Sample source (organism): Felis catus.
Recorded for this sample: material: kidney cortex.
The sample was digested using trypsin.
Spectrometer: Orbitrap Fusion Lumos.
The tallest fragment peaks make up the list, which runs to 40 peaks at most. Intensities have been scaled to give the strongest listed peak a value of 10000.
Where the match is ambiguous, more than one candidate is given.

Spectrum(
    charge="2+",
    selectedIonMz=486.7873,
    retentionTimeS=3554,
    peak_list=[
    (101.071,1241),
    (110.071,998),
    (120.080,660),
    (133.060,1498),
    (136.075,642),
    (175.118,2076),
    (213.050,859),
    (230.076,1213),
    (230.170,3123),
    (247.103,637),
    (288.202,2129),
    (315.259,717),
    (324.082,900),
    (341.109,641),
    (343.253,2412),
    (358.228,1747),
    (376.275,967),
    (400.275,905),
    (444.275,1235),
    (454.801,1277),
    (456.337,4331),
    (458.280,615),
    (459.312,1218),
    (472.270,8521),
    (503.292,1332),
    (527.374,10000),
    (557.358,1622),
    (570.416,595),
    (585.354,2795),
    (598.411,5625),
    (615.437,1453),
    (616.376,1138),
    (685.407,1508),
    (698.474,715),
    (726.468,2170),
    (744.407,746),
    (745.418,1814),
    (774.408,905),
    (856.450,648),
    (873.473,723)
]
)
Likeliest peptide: (+229.16)-LLAAQNN
Conf.: confident
Modified residues: a TMT 6/10/11-plex tag on the N-terminus; Theoretical neutral mass: 971.5603 Da; Matched intensity: 46%; Bond coverage: 6 of 6; Protein: L-fuconate dehydratase (ENOSF1, A0ABI7WES6); Protein's organism: Felis catus; Neutral mass: 971.560 Da; Residues the ladder does not order: none
Matched peaks: 101.071: immonium Q, 133.060: y1, 230.076: y2-NH3, 230.170: tag ion, 247.103: y2, 315.259: a1, 343.253: b1, 456.337: b2, 527.374: b3, 570.416: a4, 598.411: b4, 698.474: a5, 726.468: b5